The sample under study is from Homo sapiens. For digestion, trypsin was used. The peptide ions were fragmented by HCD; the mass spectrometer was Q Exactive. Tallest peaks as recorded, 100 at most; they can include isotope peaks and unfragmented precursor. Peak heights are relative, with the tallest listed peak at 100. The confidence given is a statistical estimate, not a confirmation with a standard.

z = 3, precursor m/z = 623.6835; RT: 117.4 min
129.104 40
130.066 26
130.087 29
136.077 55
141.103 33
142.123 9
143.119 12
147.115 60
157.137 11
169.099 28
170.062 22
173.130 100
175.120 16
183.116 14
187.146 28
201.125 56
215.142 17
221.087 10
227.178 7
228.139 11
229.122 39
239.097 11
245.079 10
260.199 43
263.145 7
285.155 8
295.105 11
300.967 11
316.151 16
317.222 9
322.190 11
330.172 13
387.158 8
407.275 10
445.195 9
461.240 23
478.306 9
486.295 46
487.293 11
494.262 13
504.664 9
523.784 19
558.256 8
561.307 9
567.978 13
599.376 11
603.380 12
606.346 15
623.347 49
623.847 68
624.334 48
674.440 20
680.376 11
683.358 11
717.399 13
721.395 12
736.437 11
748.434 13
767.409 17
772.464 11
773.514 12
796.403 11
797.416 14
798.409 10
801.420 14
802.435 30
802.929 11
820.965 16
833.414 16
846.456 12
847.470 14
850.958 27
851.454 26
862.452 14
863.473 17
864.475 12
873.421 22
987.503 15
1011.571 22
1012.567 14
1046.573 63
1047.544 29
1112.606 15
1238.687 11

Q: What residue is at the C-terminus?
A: Lysine (K)

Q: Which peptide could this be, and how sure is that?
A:
1. IDTSTLNLFQHLPELK, 0.99

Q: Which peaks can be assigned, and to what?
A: 129.104 is y1-18; 130.087 is y1-17; 147.115 is y1; 201.125 is a2; 229.122 is b2; 260.199 is y2; 330.172 is b3; 486.295 is y4; 599.376 is y5; 683.358 is b12-18^2; 736.437 is y6; 796.403 is b14-18^2; 820.965 is y14^2; 847.470 is y7-17; 987.503 is b9-18; 1011.571 is y8; 1012.567 is y8 iso1; 1238.687 is y10

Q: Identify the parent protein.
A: Neurobeachin-like protein 1 (NBEAL1, Q6ZS30), residues 2297 to 2312.

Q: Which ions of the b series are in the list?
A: b2 and b3.

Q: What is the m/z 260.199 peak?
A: m/z 260.199, ion y2, the last 2 residues (LK), charge 1+.